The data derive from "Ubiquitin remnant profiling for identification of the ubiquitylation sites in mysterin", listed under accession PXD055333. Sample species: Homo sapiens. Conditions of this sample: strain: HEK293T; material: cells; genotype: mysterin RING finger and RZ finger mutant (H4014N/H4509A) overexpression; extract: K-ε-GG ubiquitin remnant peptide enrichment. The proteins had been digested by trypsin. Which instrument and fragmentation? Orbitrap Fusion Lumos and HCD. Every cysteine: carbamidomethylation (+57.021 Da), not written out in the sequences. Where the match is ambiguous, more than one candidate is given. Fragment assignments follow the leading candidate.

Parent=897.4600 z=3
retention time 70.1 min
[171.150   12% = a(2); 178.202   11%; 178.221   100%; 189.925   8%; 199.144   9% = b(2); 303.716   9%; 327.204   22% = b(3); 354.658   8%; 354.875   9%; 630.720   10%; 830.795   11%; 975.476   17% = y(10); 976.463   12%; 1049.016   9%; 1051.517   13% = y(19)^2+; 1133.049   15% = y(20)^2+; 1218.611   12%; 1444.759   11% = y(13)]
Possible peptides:
1. VVQVYADTQEINLK[GG]ADSEVAQAGK, 90%
Mods: a diglycine remnant of ubiquitin on K14 | Elemental formula: C115H188N32O42 | Calculated mass: 2689.3559 Da | Mass error: +0.8 ppm | Matched intensity: 33% | Protein match: E3 ubiquitin-protein ligase TRIM33 (TRIM33, Q9UPN9) | Protein positions: 1044-1067 | Species: Homo sapiens | Neutral mass: 2689.358 Da